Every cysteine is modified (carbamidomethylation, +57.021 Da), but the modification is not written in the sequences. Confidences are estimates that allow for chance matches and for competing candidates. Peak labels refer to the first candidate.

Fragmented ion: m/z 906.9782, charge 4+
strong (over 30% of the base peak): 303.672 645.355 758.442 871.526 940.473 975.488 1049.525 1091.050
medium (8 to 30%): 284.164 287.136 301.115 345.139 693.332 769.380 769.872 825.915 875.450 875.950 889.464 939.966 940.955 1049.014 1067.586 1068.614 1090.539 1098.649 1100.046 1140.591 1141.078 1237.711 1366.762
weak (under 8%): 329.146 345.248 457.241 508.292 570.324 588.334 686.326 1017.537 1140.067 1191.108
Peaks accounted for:
| m/z | ion |
|---|---|
| 287.136 | b3 |
| 301.115 | int. GNE |
| 345.139 | int. TEN |
| 345.248 | y3 |
| 457.241 | b5 |
| 570.324 | b6 |
| 588.334 | y5 |
| 645.355 | y6 |
| 758.442 | y7 |
| 769.380 | b14²⁺ |
| 825.915 | b15²⁺ |
| 871.526 | y8 |
| 875.450 | b16²⁺ |
| 875.950 | b16²⁺ M+1 |
| 939.966 | b17²⁺ |
| 940.473 | b17²⁺ M+1 |
| 975.488 | b18²⁺ |
| 1049.014 | b19²⁺ |
| 1090.539 | b20-H2O²⁺ |
| 1098.649 | y10 |
| 1140.067 | b21-H2O²⁺ |
Candidates:
1. SAQLGIGMVHQHFMLVEAFTVTENIILGNEVVK	0.90
PTMs: none
Calculated monoisotopic mass: 3623.8844 Da
Bonds covered: 15 of 32
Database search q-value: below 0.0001
Protein match: ABC transporter ATP-binding protein (IGS65_002670, A0AAX1K4I4)
Residues: 77-109
Organism: Streptococcus mutans
Observed mass: 3623.884 Da
Stretches of unproven order: S1-Q3, L4-G5, G7-M14, T20-E23, N24-I25, N29-E30, V31-K33

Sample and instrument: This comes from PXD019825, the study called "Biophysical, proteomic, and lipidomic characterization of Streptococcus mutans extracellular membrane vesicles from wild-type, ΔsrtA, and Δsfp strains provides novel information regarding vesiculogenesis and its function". The sample is from Streptococcus mutans serotype C. The sample: material: cytoplasmic membrane; medium: Terleckyj defined medium; genotype: wild type. Proteins were subjected to digestion with trypsin. What were the spectra measured on? Q Exactive HF.